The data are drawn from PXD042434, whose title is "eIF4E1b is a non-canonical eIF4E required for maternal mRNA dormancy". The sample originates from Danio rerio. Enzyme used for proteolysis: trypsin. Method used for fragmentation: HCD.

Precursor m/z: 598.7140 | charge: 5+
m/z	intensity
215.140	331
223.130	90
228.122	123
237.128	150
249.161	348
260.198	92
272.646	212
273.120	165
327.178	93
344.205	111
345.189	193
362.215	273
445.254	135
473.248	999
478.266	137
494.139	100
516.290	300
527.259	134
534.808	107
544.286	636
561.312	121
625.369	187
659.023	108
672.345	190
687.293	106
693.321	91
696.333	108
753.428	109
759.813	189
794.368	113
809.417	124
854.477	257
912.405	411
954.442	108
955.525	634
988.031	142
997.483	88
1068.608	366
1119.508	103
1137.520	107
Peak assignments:
- 260.198: y2
- 625.369: y5
- 753.428: y6
- 854.477: y7
- 955.525: y8
- 478.266: y8 2+
- 1068.608: y9
- 534.808: y9 2+
- 988.031: y17 2+
- 659.023: y17 3+
- 345.189: b3
- 473.248: b4
- 237.128: b4 2+
- 544.286: b5
- 272.646: b5 2+
- 672.345: b6
- 327.178: b3-H2O
- 228.122: b4-H2O 2+
- 527.259: b5-NH3
- 997.483: b10-H2O
- 445.254: a4
- 516.290: a5
- 215.140: internal-TI
- 273.120: internal-QSG
- 693.321: internal-PSHELE
Sequences that fit:
#1 RTSQAQSGQAPSHELETIITTQHEVLK (prob. 0.90)
Precursor mass error: +2.4 ppm; Intensity explained: 71%; Backbone bonds with an ion: 11 of 26; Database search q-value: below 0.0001; From protein: Protein ERGIC-53 precursor (lman1, A0AB13A3S9); Organism: Danio rerio; Measured neutral mass: 2988.534 Da; Residues whose order the peaks leave open: R1-S3, S7-A10, P11-I18, H23-V25, L26-K27